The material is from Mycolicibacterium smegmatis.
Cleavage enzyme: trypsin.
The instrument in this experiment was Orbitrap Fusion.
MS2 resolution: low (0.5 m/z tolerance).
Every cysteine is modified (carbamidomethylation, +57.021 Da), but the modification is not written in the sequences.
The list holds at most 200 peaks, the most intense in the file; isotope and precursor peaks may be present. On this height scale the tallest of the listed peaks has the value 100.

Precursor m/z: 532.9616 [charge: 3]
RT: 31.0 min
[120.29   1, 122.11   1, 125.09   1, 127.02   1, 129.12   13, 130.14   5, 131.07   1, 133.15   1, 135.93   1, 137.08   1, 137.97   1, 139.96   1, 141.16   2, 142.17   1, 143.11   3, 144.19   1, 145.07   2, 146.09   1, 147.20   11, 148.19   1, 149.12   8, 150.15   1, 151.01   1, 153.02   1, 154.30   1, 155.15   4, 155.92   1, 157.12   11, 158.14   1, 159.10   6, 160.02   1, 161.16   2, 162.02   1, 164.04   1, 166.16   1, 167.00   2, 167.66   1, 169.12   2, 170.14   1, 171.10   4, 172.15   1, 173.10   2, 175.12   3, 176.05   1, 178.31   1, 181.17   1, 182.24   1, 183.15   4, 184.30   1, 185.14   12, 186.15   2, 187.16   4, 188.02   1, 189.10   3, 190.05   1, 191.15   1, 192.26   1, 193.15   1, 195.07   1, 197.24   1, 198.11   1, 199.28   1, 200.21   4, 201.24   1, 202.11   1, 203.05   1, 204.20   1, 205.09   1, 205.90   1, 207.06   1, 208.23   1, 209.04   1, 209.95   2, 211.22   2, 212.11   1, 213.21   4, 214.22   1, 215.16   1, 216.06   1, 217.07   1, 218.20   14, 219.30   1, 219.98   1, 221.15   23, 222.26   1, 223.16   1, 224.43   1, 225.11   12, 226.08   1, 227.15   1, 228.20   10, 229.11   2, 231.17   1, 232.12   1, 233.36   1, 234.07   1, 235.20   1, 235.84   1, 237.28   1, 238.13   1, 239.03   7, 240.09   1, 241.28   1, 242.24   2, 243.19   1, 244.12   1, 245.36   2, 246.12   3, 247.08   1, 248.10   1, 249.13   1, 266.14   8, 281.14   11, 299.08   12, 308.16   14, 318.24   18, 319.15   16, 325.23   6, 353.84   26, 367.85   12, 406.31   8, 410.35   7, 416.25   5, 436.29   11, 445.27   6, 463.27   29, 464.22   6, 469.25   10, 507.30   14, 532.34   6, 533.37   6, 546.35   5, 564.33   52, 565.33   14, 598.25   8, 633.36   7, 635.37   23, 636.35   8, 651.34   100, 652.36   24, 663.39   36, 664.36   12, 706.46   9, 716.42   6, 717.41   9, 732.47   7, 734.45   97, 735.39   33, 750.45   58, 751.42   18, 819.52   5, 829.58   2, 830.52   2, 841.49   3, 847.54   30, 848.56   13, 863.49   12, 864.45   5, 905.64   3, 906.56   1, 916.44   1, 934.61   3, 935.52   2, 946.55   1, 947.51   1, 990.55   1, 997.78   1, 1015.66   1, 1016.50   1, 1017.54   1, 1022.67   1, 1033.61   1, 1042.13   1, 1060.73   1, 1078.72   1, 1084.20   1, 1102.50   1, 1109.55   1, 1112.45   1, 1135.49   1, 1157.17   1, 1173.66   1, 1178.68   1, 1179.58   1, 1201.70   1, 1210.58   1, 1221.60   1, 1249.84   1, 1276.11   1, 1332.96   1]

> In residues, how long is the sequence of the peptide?
Its length is 17 residues.

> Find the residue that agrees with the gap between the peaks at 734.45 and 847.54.
Taking the difference yields 113.09, in agreement with leucine or isoleucine (L/I), residue mass 113.08.

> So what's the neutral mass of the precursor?
1595.863 Da, calculated as (m/z − 1.00728) × 3.

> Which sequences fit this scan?
GLHQAGVAIVSTGSTAK
Match confidence: almost certain, 99%

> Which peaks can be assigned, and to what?
147.20,y1
218.20,y2
406.31,y4
463.27,y5
651.34,y7
750.45,y8
863.49,y9
934.61,y10
171.10,b2
308.16,b3
436.29,b4
507.30,b5
663.39,b7
734.45,b8
367.85,b8²⁺
847.54,b9
129.12,y1-H2O
200.21,y2-H2O
445.27,y5-H2O
633.36,y7-H2O
732.47,y8-H2O
716.42,b8-H2O
829.58,b9-H2O
830.52,b9-NH3
143.11,a2
635.37,a7
564.33,y6 or b6
464.22,y5 iso1
652.36,y7 iso1
664.36,b7 iso1
735.39,b8 iso1
751.42,y8 iso1
848.56,b9 iso1
864.45,y9 iso1
935.52,y10 iso1

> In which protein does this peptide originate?
Bifunctional purine biosynthesis protein PurH (purH, I7GFE4), residues 26 to 42.